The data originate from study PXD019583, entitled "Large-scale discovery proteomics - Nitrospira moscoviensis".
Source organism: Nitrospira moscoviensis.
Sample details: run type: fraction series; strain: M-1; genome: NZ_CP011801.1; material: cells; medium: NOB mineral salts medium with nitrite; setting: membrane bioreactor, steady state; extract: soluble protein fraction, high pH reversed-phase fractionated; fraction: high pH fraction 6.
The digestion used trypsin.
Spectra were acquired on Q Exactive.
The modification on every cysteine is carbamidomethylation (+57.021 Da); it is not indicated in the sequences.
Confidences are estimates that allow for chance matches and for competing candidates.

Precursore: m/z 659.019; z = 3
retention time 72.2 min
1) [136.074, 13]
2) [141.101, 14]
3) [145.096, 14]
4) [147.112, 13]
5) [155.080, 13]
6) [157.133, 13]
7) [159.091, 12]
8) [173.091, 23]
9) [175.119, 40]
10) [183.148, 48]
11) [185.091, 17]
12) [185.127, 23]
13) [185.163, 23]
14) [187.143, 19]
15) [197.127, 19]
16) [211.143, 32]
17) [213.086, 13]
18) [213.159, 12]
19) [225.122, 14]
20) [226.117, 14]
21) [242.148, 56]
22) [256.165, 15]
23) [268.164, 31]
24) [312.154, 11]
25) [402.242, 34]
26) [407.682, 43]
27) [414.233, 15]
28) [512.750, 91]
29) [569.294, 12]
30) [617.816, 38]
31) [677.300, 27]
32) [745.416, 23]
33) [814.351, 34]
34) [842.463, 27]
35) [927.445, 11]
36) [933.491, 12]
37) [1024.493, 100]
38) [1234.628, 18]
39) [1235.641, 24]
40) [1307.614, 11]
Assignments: 175.119 is y1 +R; 402.242 is y4 +VGA; 677.300 is y6 +CD; 814.351 is y7 +H; 407.682 is y7++; 927.445 is y8 +L; 1024.493 is y9 +P; 512.750 is y9++; 569.294 is y10++ +L; 1234.628 is y11 +P; 617.816 is y11++; 173.091 is b2 +AT; 414.233 is b4 +LQ; 155.080 is b2-H2O; 268.164 is b3-H2O; 145.096 is a2; 183.148 is int. PL-CO; 185.091 is int. DP-CO; 185.163 is int. LV-CO; 211.143 is int. PL; 213.086 is int. DP; 213.159 is int. LV; 242.148 is int. LQ; 312.154 is int. VDP; 1235.641 is y11 isotope
Peptide matches:
1. ATLQLVDPLPLHCDVGAR - very high
Mods: only the fixed ones | Monoisotopic mass: 1974.0357 Da | Explained intensity: 76% | From protein: Rhodanese domain-containing protein (NITMOv2_1005, A0A0K2GA36) | Residues: 487-504 | Residues the ladder does not order: A1-T2, L3-Q4, L5-D7, C13-D14, V15-A17